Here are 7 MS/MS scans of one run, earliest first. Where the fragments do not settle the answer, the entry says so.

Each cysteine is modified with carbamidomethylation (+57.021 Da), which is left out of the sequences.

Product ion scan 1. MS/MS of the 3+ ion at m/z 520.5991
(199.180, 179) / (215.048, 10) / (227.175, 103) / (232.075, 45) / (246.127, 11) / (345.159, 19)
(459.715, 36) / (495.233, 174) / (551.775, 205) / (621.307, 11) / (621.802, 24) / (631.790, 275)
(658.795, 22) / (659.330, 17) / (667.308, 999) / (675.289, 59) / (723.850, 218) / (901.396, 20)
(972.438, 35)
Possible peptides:
#1 LLACIASRPGQ[+0.9840]CGR, near certain
PTMs: deamidation on Q11; Mass error: +3.0 ppm; Intensity explained: 97%
Interpreted peaks: 199.180 -> a2 | 227.175 -> b2 | 232.075 -> internal AC | 345.159 -> internal LAC | 459.715 -> y8++ | 495.233 -> y9++ | 551.775 -> y10++ | 631.790 -> y11++ | 658.795 -> y12-NH3++ | 667.308 -> y12++ | 675.289 -> y6 | 723.850 -> y13++ | 901.396 -> y8-NH3 | 972.438 -> y9-NH3

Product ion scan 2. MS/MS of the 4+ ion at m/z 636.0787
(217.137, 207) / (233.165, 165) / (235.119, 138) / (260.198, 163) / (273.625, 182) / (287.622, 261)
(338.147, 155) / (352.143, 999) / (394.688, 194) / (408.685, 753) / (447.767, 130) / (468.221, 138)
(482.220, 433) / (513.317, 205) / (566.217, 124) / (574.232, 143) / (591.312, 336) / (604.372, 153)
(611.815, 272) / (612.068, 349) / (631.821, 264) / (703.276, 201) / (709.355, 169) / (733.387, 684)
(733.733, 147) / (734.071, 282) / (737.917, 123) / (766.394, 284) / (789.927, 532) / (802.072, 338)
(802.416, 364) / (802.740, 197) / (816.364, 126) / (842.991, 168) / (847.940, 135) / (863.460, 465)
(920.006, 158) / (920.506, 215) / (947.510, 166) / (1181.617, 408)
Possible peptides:
#1 HPDSHQ[+0.9840]LFIGNLPHEVDKSELK, near certain
PTMs: deamidation on Q6; Mass error: +7.8 ppm; Intensity explained: 65%
Interpreted peaks: 235.119 -> b2 | 260.198 -> y2 | 287.622 -> b5++ | 352.143 -> b6++ | 408.685 -> b7++ | 482.220 -> b8++ | 566.217 -> internal PDSHQ[+0.9840] | 574.232 -> b5 | 591.312 -> y10++ | 604.372 -> y5 | 631.821 -> precursor-NH3++++ | 703.276 -> b6 | 733.387 -> y13++ | 789.927 -> y14++ | 802.072 -> y21+++ | 816.364 -> b7 | 863.460 -> y15++ | 920.006 -> y16++ | 920.506 -> y16++ isotope | 947.510 -> y8 | 1181.617 -> y10

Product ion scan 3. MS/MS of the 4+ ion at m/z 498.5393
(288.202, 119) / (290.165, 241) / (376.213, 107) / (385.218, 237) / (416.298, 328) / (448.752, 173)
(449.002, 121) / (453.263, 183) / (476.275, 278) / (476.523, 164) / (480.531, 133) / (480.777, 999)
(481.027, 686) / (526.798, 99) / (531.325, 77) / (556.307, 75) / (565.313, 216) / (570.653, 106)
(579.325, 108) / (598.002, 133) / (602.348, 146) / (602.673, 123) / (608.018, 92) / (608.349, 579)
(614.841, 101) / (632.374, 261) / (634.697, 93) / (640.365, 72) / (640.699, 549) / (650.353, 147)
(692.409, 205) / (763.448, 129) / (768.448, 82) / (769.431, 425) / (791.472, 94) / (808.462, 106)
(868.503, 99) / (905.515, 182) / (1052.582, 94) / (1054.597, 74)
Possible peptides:
#1 APIRPDIVNFVHTN[+0.9840]LRK, near certain
PTMs: deamidation on N14; Mass error: +8.5 ppm; Intensity explained: 66%
Interpreted peaks: 376.213 -> y6-H2O++ | 385.218 -> y6++ | 416.298 -> y3 | 480.777 -> y16++++ | 481.027 -> y16++++ isotope | 531.325 -> y4 | 556.307 -> y9-H2O++ | 565.313 -> y9++ | 570.653 -> y14+++ | 579.325 -> internal PIRPD | 608.349 -> y15+++ | 614.841 -> y10++ | 632.374 -> y5 | 640.699 -> y16+++ | 650.353 -> b6 | 692.409 -> internal PIRPDI | 763.448 -> b7 | 769.431 -> y6 | 868.503 -> y7

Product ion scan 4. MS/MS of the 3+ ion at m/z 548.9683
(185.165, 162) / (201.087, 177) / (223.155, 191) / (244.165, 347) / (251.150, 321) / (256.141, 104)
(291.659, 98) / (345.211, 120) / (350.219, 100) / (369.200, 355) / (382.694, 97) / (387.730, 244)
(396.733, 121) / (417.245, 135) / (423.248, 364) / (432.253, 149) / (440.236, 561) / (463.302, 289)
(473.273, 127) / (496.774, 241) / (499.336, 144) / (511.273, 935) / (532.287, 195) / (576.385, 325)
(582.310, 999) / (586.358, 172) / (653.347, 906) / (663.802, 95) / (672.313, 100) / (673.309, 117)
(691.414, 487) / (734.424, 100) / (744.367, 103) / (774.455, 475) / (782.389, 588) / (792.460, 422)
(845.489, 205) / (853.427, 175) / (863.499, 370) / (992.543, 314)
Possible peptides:
#1 HLVLLDTAQ[+0.9840]AAAAGHR, near certain
PTMs: deamidation on Q9; Mass error: +5.3 ppm; Intensity explained: 83%
Interpreted peaks: 201.087 -> internal AQ[+0.9840] | 223.155 -> a2 | 251.150 -> b2 | 256.141 -> y5++ | 291.659 -> y6++ | 350.219 -> b3 | 369.200 -> y3 | 387.730 -> b7-H2O++ | 396.733 -> b7++ | 423.248 -> b8-H2O++ | 432.253 -> b8++ | 440.236 -> y4 | 463.302 -> b4 | 496.774 -> b9++ | 511.273 -> y5 | 576.385 -> b5 | 582.310 -> y6 | 653.347 -> y7 | 691.414 -> b6 | 774.455 -> b7-H2O | 782.389 -> y8 | 792.460 -> b7 | 845.489 -> b8-H2O | 853.427 -> y9 | 863.499 -> b8 | 992.543 -> b9

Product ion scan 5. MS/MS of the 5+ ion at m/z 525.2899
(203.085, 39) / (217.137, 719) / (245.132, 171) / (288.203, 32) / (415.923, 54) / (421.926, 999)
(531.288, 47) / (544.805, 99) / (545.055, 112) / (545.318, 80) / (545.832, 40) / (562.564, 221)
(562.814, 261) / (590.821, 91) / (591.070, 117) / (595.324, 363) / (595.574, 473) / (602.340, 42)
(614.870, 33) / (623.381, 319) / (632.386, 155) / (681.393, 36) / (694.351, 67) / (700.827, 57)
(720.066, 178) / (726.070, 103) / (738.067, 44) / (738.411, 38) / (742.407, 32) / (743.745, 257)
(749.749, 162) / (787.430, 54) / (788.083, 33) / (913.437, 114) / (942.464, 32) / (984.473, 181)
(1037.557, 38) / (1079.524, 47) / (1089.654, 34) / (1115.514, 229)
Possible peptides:
#1 MIMATNRPDTLDPALLRPGRLDR, toss-up
Interpreted peaks: 203.085 -> internal MA | 217.137 -> a2 | 245.132 -> b2 | 421.926 -> y11+++ | 602.340 -> y16+++ | 623.381 -> y11-H2O++ | 632.386 -> y11++ | 726.070 -> y19+++ | 749.749 -> y20+++

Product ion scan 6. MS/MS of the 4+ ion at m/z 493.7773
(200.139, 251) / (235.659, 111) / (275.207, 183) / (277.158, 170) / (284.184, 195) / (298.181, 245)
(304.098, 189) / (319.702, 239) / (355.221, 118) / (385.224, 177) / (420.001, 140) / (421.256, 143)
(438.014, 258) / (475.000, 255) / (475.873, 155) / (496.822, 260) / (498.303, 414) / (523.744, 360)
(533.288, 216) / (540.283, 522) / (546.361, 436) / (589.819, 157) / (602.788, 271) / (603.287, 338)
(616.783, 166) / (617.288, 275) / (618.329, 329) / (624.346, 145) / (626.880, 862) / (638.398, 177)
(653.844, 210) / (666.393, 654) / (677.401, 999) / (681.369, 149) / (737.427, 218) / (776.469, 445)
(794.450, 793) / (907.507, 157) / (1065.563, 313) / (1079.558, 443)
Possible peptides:
#1 LN[+0.9840]RLPAAGVGDMVMATVKK, near certain
PTMs: deamidation on N2; Mass error: +7.9 ppm; Intensity explained: 58%
Interpreted peaks: 275.207 -> y2 | 298.181 -> b5++ | 304.098 -> internal GDM | 498.303 -> b4 | 533.288 -> b11++ | 540.283 -> y10++ | 546.361 -> y5 | 589.819 -> y11++ | 618.329 -> y12++ | 638.398 -> a6 | 653.844 -> y13++ | 666.393 -> b6 | 677.401 -> y6 | 737.427 -> b7 | 776.469 -> y7 | 794.450 -> b8 | 907.507 -> y8 | 1065.563 -> b11 | 1079.558 -> y10

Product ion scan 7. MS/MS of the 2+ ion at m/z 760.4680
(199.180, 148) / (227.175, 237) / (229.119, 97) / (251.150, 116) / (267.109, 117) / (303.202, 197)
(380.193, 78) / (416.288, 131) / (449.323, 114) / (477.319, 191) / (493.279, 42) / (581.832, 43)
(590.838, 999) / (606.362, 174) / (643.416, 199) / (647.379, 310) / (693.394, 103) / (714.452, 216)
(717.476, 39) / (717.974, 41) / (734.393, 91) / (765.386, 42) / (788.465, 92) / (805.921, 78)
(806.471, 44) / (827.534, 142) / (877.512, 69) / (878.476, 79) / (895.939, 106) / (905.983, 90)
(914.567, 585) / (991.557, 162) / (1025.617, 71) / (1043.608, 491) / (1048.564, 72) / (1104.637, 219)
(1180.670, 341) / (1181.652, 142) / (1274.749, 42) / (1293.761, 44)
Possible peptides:
#1 LLIHQ[+0.9840]SLAGGIIGVK, near certain
PTMs: deamidation on Q5; Mass error: +5.3 ppm; Intensity explained: 86%
Interpreted peaks: 199.180 -> a2 | 227.175 -> b2 | 251.150 -> internal IH | 267.109 -> internal HQ[+0.9840] | 303.202 -> y3 | 380.193 -> internal IHQ[+0.9840] | 416.288 -> y4 | 449.323 -> a4 | 477.319 -> b4 | 493.279 -> internal LIHQ[+0.9840] | 581.832 -> y12-H2O++ | 590.838 -> y12++ | 606.362 -> b5 | 643.416 -> y7 | 647.379 -> y13++ | 693.394 -> b6 | 714.452 -> y8 | 788.465 -> b7-H2O | 806.471 -> b7 | 827.534 -> y9 | 877.512 -> b8 | 914.567 -> y10 | 991.557 -> b10 | 1043.608 -> y11 | 1104.637 -> b11 | 1180.670 -> y12 | 1274.749 -> b13 | 1293.761 -> y13

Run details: Source species: Homo sapiens. The proteins had been digested by trypsin. The peptide ions were fragmented by HCD.